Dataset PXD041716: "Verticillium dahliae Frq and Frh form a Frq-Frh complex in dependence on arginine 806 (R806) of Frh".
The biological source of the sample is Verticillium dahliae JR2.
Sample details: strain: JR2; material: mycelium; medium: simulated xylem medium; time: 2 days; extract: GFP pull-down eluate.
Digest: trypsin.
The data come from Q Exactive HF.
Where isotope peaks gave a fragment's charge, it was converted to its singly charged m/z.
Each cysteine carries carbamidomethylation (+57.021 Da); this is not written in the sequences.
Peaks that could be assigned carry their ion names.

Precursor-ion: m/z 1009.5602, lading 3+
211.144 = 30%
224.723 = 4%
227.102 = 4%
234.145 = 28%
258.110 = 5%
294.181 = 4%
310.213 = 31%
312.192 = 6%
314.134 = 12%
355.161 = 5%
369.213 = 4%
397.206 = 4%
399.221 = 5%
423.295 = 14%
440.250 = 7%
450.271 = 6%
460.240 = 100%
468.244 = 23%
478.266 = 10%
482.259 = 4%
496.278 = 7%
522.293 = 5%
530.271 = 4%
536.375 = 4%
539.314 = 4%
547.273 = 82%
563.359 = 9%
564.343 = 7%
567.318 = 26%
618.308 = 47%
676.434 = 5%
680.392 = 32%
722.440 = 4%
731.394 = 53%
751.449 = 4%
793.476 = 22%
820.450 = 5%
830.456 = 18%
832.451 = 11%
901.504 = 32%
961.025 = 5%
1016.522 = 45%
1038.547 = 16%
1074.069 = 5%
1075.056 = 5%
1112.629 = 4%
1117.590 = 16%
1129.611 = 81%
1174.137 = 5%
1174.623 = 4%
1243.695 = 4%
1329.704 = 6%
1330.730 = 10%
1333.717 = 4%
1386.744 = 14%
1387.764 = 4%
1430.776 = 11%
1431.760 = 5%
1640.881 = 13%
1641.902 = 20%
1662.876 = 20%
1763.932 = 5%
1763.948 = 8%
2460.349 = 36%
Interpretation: no reliable match
Observed mass: 3025.659 Da